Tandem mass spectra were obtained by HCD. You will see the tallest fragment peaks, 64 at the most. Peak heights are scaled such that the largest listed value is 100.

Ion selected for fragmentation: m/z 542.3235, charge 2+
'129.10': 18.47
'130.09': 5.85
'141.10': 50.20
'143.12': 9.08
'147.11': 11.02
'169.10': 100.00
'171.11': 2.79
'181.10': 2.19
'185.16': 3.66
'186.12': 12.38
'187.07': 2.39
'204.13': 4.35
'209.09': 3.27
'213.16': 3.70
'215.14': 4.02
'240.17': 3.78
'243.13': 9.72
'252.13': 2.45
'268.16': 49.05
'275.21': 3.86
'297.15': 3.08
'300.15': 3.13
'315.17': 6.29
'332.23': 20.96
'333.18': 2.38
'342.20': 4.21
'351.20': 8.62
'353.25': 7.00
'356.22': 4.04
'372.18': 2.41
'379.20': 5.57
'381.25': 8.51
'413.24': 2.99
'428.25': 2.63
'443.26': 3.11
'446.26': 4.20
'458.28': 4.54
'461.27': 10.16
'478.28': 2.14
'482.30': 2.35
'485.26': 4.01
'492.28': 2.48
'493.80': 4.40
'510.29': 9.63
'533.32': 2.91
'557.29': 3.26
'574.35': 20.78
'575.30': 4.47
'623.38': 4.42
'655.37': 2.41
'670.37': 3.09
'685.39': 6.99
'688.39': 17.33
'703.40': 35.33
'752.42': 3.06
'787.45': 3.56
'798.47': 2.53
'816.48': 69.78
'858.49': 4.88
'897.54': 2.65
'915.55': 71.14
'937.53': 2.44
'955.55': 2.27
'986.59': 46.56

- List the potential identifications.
  PAVLELEGKK
Est. probability: 99%
Competing matches: none

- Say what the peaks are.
  147.11 (y1) | 275.21 (y2) | 332.23 (y3) | 461.27 (y4) | 574.35 (y5) | 703.40 (y6) | 816.48 (y7) | 915.55 (y8) | 458.28 (y8^2) | 986.59 (y9) | 493.80 (y9^2) | 169.10 (b2) | 268.16 (b3) | 381.25 (b4) | 510.29 (b5) | 623.38 (b6) | 752.42 (b7) | 937.53 (b9) | 129.10 (y1-H2O) | 130.09 (y1-NH3) | 443.26 (y4-H2O) | 685.39 (y6-H2O) | 798.47 (y7-H2O) | 897.54 (y8-H2O) | 492.28 (b5-H2O) | 141.10 (a2) | 240.17 (a3) | 353.25 (a4) | 482.30 (a5) | 533.32 (parent-H2O^2) | 143.12 (int(AV-CO)) | 171.11 (int(AV)) | 185.16 (int(VL-CO)) | 186.12 (int(GK)) | 187.07 (int(EG)) | 213.16 (int(VL)) | 215.14 (int(LE-CO)) | 243.13 (int(LE)) | 297.15 (int(EGK-H2O)) | 300.15 (int(LEG)) | 315.17 (int(EGK)) | 342.20 (int(VLE)) | 356.22 (int(LEL)) | 372.18 (int(ELE)) | 413.24 (int(AVLE)) | 428.25 (int(LEGK)) | 485.26 (int(LELE))

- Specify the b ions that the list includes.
  b2, b3, b4, b5, b6, b7 and b9.

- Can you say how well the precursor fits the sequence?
  Calculated m/z 542.3241 implies an error of -1.0 ppm.